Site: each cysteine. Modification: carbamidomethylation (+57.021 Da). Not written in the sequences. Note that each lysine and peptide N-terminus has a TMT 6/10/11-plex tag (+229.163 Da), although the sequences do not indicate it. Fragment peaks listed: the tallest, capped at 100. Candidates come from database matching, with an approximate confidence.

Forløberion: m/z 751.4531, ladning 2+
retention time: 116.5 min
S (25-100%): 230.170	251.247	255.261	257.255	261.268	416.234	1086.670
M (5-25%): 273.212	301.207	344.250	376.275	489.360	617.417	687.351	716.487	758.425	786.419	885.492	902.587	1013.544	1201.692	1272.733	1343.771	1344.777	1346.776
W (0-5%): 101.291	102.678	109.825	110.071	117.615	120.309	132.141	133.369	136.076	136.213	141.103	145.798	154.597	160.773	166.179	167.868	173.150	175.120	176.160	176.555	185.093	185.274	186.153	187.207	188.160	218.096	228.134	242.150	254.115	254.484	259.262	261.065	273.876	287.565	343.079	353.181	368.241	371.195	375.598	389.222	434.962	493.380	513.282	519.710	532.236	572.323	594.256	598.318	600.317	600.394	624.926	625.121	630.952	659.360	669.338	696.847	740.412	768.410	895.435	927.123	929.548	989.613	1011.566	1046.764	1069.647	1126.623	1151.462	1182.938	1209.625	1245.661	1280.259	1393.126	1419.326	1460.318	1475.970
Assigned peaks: {"y1": 376.275, "y2": 489.360, "y3": 617.417, "y4": 716.487, "y6": 902.587, "y7": 989.613, "y8": 1086.670, "y9": 1201.692, "b1": 301.207, "b2": 416.234, "b3": 513.282, "b4": 600.317, "b5": 687.351, "b6": 786.419, "b7": 885.492, "b8": 1013.544, "b9": 1126.623, "y3-NH3": 600.394, "y8-NH3": 1069.647, "b5-H2O": 669.338, "b6-H2O": 768.410, "a1": 273.212, "a4": 572.323, "a5": 659.360, "a6": 758.425, "int. PSSV": 371.195, "int. PSSVVQ": 598.318, "whole tag": 230.170}
Match: ADPSSVVQLK - high, 99%
PTMs: only the fixed ones | Theoretical neutral mass: 1500.8917 Da | Mass error: -0.1 ppm | Bonds covered: 9 of 9 | Order not fixed by the main ion series: none

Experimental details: Biological source: Mytilus galloprovincialis. The sample: run type: fraction series; material: gills; mixed conditions: control, solvent control (acetone) and TDCPP 10 µg/L at 7 and 28 days; extract: high pH reversed-phase peptide fraction; fraction: fraction 5. Protein cleavage by trypsin. Data were collected on LTQ Orbitrap Elite.